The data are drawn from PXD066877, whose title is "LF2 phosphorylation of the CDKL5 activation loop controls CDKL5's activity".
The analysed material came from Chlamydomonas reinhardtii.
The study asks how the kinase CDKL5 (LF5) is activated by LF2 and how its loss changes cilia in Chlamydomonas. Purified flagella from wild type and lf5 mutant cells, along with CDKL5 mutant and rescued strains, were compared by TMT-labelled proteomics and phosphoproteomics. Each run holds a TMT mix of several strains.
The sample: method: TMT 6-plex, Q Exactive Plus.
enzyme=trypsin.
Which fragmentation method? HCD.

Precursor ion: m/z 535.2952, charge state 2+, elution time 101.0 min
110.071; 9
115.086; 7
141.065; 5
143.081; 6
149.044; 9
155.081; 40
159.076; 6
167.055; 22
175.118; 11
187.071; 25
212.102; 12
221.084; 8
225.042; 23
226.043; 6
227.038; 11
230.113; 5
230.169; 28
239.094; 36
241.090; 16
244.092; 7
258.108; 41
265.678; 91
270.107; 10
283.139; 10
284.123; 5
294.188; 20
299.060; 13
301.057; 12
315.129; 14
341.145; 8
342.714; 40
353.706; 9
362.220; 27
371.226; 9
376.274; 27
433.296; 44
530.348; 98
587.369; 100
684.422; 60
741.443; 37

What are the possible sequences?
ADAAGPGPGK[+229.1629]
Probability correct: 99%
Other candidates: none

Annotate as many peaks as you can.
115.09 = internal AA-CO | 143.08 = internal AA | 155.08 = internal GP | 159.08 = a(2) | 187.07 = b(2) | 212.10 = internal GPG | 230.11 = a(3) | 230.17 = whole tag | 258.11 = b(3) | 283.14 = internal AGPG | 315.13 = internal DAAG | 342.71 = y(5) 2+ | 371.23 = y(6) 2+ | 376.27 = y(1) | 433.30 = y(2) | 530.35 = y(3) | 587.37 = y(4) | 684.42 = y(5) | 741.44 = y(6)

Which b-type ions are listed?
b2 and b3.

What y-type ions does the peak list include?
y1, y2, y3, y4, y5 and y6.

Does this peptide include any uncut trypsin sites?
Missed sites: 0.